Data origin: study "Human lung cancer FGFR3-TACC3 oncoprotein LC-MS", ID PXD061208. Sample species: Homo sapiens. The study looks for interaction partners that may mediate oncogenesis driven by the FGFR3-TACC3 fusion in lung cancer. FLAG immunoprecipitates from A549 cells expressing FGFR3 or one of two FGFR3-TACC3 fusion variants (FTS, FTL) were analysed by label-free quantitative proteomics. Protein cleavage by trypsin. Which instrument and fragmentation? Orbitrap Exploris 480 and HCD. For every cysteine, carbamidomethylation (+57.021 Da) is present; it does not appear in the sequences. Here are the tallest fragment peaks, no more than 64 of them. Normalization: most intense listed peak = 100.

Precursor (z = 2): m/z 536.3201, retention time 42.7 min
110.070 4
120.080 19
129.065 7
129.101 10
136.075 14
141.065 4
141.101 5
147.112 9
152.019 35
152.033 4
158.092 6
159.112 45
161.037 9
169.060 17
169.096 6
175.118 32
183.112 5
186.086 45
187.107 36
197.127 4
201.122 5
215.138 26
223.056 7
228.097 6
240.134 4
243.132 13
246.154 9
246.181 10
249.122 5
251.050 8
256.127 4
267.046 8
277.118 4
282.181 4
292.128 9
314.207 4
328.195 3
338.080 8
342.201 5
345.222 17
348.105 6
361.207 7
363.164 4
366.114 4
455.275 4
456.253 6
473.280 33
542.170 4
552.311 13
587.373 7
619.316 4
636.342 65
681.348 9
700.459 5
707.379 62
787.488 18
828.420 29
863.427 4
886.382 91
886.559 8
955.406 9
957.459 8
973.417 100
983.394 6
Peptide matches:
1) GQVSLILDVK (confidence 90%)
Calculated monoisotopic mass: 1070.6336 Da | Precursor mass error: -7.4 ppm | Explained intensity: 14% | Backbone bonds with an ion: 7 of 9 | Source protein: Terminal uridylyltransferase 7 (TUT7, Q5VYS8) | Position in protein: 535-544 | Taxon: Homo sapiens | Precursor neutral mass: 1070.626 Da | Residues the ladder does not order: G1-Q2
Fragment annotation:
110.070 4 unknown
120.080 19 unknown
129.065 7 unknown
129.101 10 y1-H2O
136.075 14 unknown
141.065 4 unknown
141.101 5 unknown
147.112 9 y1
152.019 35 unknown
152.033 4 unknown
158.092 6 a2
159.112 45 unknown
161.037 9 unknown
169.060 17 b2-NH3
169.096 6 unknown
175.118 32 unknown
183.112 5 unknown
186.086 45 b2
187.107 36 unknown
197.127 4 unknown
201.122 5 unknown
215.138 26 unknown
223.056 7 unknown
228.097 6 unknown
240.134 4 unknown
243.132 13 unknown
246.154 9 unknown
246.181 10 y2
249.122 5 unknown
251.050 8 unknown
256.127 4 unknown
267.046 8 unknown
277.118 4 unknown
282.181 4 unknown
292.128 9 unknown
314.207 4 unknown
328.195 3 unknown
338.080 8 unknown
342.201 5 unknown
345.222 17 unknown
348.105 6 unknown
361.207 7 y3
363.164 4 unknown
366.114 4 unknown
455.275 4 unknown
456.253 6 unknown
473.280 33 unknown
542.170 4 unknown
552.311 13 unknown
587.373 7 y5
619.316 4 unknown
636.342 65 unknown
681.348 9 unknown
700.459 5 y6
707.379 62 unknown
787.488 18 y7
828.420 29 unknown
863.427 4 unknown
886.382 91 unknown
886.559 8 y8
955.406 9 unknown
957.459 8 unknown
973.417 100 unknown
983.394 6 unknown